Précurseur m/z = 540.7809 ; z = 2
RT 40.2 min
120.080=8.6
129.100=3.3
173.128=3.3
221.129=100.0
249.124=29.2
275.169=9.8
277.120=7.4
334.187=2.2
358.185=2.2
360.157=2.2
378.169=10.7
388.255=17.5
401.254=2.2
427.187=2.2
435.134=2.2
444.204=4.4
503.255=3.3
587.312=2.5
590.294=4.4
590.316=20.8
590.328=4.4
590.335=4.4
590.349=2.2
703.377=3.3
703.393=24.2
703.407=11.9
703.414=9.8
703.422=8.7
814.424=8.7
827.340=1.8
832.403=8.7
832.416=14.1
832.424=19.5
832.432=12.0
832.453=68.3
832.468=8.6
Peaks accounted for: 221.129 a2, 249.124 b2, 703.393 y7, 590.316 y6, 388.255 y4, 832.432 y8, 378.169 b3, 275.169 y3, 814.424 y8-H2O, 120.080 imm(F), 277.120 int. FE, 360.157 b3-H2O
Best match: TFEISDIGAK
Reliability: 99%
Modified residues: none
Chemical formula: C48H77N11O17
Calculated mass: 1079.5499 Da
Mass error: -2.4 ppm
Matched intensity: 56%
Order not fixed by the main ion series: T1-F2, S5-D6, G8-K10

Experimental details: Species listed for the study: Pan troglodytes and Pongo pygmaeus. Conditions of this sample: material: seminal plasma. The proteins underwent trypsin digestion. Spectrometer: Orbitrap Fusion.